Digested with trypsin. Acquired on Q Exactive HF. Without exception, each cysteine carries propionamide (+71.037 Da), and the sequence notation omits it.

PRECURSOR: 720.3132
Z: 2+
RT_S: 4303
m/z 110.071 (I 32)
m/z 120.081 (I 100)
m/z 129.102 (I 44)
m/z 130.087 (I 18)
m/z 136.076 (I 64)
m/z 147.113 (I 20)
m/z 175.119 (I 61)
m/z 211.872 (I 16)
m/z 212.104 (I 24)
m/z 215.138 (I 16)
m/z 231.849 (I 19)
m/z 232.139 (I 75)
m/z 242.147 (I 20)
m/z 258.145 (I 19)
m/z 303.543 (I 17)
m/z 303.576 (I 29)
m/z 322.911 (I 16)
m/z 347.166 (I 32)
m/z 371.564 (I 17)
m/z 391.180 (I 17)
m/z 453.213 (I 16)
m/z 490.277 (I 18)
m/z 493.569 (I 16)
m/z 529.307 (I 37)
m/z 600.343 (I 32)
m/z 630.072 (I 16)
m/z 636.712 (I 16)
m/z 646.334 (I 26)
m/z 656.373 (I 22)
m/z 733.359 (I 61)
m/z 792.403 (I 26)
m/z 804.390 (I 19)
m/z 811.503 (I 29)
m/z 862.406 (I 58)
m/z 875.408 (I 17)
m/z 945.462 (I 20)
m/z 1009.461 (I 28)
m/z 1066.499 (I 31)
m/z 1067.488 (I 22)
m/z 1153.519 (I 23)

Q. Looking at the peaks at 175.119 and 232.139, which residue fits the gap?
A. The spacing of 57.020 matches glycine (G), whose residue mass is 57.021.

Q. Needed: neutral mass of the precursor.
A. It is 1438.612 Da, since (m/z − 1.00728) × 2 gives that value.

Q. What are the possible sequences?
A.
1. DGGGSGFESWLDGR | very strong, 99%

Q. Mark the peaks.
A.
* 120.081 = F immonium
* 175.119 = y1
* 232.139 = y2
* 347.166 = y3
* 646.334 = y5
* 733.359 = y6
* 862.406 = y7
* 1009.461 = y8
* 1066.499 = y9
* 1153.519 = y10

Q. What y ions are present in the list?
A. y1, y2, y3, y5, y6, y7, y8, y9 and y10.

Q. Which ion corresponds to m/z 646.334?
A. m/z 646.334 is y5: the last 5 residues (WLDGR), charge 1+.

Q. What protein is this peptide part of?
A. Coiled-coil domain-containing protein 43 (CCDC43, A0AAF6DMA0), residues 16 to 29.

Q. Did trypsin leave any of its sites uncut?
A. None.